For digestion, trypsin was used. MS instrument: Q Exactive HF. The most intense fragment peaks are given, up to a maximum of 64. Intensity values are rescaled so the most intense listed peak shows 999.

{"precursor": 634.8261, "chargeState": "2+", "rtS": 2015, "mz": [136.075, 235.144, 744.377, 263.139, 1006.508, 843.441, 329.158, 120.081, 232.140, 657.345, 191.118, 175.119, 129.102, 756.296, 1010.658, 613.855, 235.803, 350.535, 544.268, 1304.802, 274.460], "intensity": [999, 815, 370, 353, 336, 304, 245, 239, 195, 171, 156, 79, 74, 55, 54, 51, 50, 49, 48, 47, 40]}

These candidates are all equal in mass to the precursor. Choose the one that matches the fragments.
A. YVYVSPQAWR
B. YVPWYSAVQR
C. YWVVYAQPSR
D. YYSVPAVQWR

A: YVYVSPQAWR.

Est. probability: 99%
Annotation: immonium Y at 136.075, y1+ at 175.119, a2+ at 235.144, b2+ at 263.139, y5+ at 657.345, y6+ at 744.377, y7+ at 843.441, y8+ at 1006.508